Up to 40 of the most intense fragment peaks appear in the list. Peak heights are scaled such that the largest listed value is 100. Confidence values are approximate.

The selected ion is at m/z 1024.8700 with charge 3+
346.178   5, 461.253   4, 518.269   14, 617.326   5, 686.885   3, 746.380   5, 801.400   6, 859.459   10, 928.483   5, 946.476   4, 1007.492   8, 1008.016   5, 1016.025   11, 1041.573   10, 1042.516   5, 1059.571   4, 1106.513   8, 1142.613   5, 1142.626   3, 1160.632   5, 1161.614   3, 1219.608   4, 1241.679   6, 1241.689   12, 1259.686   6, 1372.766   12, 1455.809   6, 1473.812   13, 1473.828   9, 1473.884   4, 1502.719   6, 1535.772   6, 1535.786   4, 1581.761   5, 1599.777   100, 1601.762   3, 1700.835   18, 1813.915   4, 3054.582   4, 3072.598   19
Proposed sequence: VVM(+15.99)ATDLLSLTVLTPPGELGADM(+15.99)VVGSAQR
Confidence in the match: 99%
Formula: C132H226N34O45S2 | Calculated mass: 3071.5883 Da | Share of listed intensity explained: 77% | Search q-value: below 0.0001
Peak labels: 461.253 y(4); 617.326 y(6); 1106.513 y(11); 1219.608 y(12); 1502.719 y(15); 1599.777 y(16); 1700.835 y(17); 1813.915 y(18); 346.178 b(3); 518.269 b(5); 746.380 b(7); 859.459 b(8); 946.476 b(9); 1059.571 b(10); 1160.632 b(11); 1259.686 b(12); 1372.766 b(13); 1473.828 b(14); 1535.772 y(16)-CH4SO; 1581.761 y(16)-H2O; 928.483 b(9)-H2O; 1041.573 b(10)-H2O; 1142.613 b(11)-H2O; 1241.679 b(12)-H2O; 1455.809 b(14)-H2O; 3072.598 p

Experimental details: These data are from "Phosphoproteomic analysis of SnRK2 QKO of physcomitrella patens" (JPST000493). Sample conditions: organism: Physcomitrella patens. The digest was prepared with trypsin. Acquisition instrument: TripleTOF 5600.